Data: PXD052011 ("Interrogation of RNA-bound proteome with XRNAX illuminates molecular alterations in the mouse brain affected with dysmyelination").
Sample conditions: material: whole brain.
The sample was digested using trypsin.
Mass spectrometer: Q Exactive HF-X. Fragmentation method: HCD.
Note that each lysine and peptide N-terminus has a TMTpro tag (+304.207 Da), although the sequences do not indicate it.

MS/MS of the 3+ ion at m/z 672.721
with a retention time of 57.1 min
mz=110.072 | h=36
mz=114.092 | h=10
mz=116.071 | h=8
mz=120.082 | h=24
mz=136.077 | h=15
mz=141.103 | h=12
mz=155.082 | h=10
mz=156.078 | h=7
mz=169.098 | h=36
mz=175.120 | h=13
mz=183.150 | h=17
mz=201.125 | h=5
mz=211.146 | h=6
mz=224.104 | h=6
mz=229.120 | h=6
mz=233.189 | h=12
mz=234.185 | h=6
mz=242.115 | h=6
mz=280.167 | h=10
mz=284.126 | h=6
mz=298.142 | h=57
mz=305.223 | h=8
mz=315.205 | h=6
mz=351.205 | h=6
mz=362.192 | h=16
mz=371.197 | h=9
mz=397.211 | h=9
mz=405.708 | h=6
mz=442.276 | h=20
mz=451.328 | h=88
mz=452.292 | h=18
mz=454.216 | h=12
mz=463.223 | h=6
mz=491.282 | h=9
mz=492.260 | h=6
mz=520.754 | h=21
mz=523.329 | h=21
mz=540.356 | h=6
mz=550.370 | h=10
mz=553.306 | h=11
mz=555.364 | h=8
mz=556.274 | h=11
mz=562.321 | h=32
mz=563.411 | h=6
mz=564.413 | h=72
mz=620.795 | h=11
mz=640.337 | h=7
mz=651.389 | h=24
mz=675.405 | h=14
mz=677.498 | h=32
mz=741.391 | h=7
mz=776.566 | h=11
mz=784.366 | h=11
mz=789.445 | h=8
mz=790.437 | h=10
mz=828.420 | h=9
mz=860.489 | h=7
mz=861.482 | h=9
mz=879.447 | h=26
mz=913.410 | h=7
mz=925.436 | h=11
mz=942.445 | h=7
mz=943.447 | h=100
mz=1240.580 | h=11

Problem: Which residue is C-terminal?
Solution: K = lysine.

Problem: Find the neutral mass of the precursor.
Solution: It is 2015.141 Da, since (m/z − 1.00728) × 3 gives that value.

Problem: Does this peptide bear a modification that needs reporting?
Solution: Yes, the following: oxidation on M2.

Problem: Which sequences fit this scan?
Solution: TM(+15.99)STSDPAEVLIK (almost certain)

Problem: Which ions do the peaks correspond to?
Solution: 284.126 DPA internal, 298.142 PAE internal, 397.211 PAEV internal, 451.328 y1, 553.306 b2, 564.413 y2, 640.337 b3, 651.389 precursor-64^3+, 677.498 y3, 741.391 b4, 776.566 y4, 828.420 b5, 879.447 b6-64, 925.436 b6-18, 943.447 b6, 1240.580 b9

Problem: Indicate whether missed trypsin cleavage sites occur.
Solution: None present.

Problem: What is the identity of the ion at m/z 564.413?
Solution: m/z 564.413 is identified as y2, representing the last 2 residues (IK), charge 1+.

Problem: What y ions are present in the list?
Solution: y1, y2, y3 and y4.

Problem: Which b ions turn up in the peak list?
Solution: b2, b3, b4, b5, b6 and b9.